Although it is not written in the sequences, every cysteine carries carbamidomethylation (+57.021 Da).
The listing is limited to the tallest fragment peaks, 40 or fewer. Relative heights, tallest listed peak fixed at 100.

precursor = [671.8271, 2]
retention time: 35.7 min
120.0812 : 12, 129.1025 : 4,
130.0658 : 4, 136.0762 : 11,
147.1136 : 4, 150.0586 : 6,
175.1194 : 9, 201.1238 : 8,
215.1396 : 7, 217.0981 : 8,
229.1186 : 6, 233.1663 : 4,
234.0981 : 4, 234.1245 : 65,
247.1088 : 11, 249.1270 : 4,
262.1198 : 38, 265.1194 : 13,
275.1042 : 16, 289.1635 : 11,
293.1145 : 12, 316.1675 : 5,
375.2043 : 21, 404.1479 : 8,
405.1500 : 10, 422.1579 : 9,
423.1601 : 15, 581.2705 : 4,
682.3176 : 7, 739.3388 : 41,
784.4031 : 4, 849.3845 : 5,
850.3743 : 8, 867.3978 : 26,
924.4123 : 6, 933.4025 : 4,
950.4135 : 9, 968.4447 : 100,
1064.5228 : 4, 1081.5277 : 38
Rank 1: NFITQGTYENR
Confidence: secure
Modifications: none | Formula: C58H87N17O20 | Mass error: +6.2 ppm | Matched intensity: 78% | Bonds covered: 8 of 10 | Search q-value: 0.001 | Neutral mass: 1341.640 Da
Interpreted peaks:
120.0812 : 12 "F immonium", 129.1025 : 4 "unknown",
130.0658 : 4 "unknown", 136.0762 : 11 "Y immonium",
147.1136 : 4 "unknown", 150.0586 : 6 "unknown",
175.1194 : 9 "y1", 201.1238 : 8 "unknown",
215.1396 : 7 "IT internal", 217.0981 : 8 "unknown",
229.1186 : 6 "unknown", 233.1663 : 4 "unknown",
234.0981 : 4 "unknown", 234.1245 : 65 "a2",
247.1088 : 11 "TY-H2O internal", 249.1270 : 4 "unknown",
262.1198 : 38 "b2", 265.1194 : 13 "TY internal",
275.1042 : 16 "YE-H2O internal", 289.1635 : 11 "y2",
293.1145 : 12 "YE internal", 316.1675 : 5 "unknown",
375.2043 : 21 "b3", 404.1479 : 8 "unknown",
405.1500 : 10 "unknown", 422.1579 : 9 "unknown",
423.1601 : 15 "unknown", 581.2705 : 4 "y4",
682.3176 : 7 "y5", 739.3388 : 41 "y6",
784.4031 : 4 "unknown", 849.3845 : 5 "y7-H2O",
850.3743 : 8 "y7-NH3", 867.3978 : 26 "y7",
924.4123 : 6 "unknown", 933.4025 : 4 "unknown",
950.4135 : 9 "unknown", 968.4447 : 100 "y8",
1064.5228 : 4 "unknown", 1081.5277 : 38 "y9"

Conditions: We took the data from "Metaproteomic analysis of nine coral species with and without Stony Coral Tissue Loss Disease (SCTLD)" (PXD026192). Digestion was done with trypsin. Instrument | Orbitrap Fusion Lumos.